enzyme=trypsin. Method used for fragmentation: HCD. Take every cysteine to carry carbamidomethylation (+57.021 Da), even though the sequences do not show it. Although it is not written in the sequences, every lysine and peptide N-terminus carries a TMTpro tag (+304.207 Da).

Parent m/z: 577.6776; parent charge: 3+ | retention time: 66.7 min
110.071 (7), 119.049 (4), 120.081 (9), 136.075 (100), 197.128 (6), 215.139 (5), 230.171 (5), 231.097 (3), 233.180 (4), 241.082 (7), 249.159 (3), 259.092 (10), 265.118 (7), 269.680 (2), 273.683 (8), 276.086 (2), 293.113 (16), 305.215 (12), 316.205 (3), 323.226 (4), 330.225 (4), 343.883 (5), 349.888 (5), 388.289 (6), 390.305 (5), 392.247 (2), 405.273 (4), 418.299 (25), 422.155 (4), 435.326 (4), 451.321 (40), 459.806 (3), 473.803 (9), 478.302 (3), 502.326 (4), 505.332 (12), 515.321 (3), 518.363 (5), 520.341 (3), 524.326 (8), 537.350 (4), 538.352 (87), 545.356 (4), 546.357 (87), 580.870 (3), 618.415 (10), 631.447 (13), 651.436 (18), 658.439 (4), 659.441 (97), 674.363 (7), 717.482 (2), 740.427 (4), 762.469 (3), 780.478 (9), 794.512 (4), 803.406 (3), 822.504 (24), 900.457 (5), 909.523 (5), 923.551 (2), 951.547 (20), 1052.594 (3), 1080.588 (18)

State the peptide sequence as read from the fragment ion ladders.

The precursor has m/z 577.6776 and charge 3+, which gives a neutral mass of 1730.011 Da.

Start at 19.018 (water plus a proton) and follow the y series from the C-terminus:
y1 451.321: +432.303 = K(+304.21)
y2 538.352: +87.031 = S
y3 651.436: +113.084 = L/I
y4 780.478: +129.042 = E
y5 909.523: +129.045 = E
Difference between MH+ and the last y ion: 821.50 = a gap (residues unknown)

b fragments, read from the N-terminus, starting with one proton (1.007):
b1 418.299: +417.292 = L/I with the terminal +304.21
b2 546.357: +128.058 = Q
b3 659.441: +113.084 = L/I
b4 822.504: +163.063 = Y
b5 951.547: +129.043 = E
b6 1080.588: +129.041 = E
Subtract the last b ion from the whole peptide (MH+, less water): 632.42 = a gap (residues unknown)

The peptide that matches is LQIYEEISK, with a calculated mass of 1730.011 Da. Note that the steps do not separate L from I.

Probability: 99%
Labelled peaks: 451.321 = y1, 538.352 = y2, 269.680 = y2^2, 651.436 = y3, 780.478 = y4, 909.523 = y5, 418.299 = b1, 546.357 = b2, 659.441 = b3, 822.504 = b4, 951.547 = b5, 1080.588 = b6, 520.341 = y2-18, 762.469 = y4-18, 390.305 = a1, 518.363 = a2, 631.447 = a3, 794.512 = a4, 923.551 = a5, 1052.594 = a6, 231.097 = EE-28 internal, 241.082 = EE-18 internal, 259.092 = EE internal, 265.118 = YE-28 internal, 293.113 = YE internal, 422.155 = YEE internal, 136.075 = Imm-Y, 305.215 = cleaved tag